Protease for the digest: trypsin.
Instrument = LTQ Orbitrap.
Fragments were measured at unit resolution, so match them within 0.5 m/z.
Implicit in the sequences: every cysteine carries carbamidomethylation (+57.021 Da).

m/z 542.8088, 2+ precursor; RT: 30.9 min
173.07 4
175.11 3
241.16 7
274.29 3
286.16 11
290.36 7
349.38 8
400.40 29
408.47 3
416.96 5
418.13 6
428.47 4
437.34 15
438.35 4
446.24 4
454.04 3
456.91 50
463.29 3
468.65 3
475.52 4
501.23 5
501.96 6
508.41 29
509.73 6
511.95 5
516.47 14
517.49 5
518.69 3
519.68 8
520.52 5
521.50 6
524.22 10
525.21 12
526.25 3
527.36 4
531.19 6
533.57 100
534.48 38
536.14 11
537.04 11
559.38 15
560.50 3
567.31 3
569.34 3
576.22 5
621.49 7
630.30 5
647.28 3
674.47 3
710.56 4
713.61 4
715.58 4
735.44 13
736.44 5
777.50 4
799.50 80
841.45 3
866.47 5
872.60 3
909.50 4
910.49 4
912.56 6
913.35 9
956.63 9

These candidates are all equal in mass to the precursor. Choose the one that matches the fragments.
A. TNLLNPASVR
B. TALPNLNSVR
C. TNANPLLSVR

B, namely TALPNLNSVR.

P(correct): 90%
Fragment ions:
533.57 parent-H2O++
799.50 y7+
456.91 y8++
400.40 y7++
286.16 b3+
912.56 y8+
173.07 b2+
910.49 b9+
274.29 y2+
175.11 y1+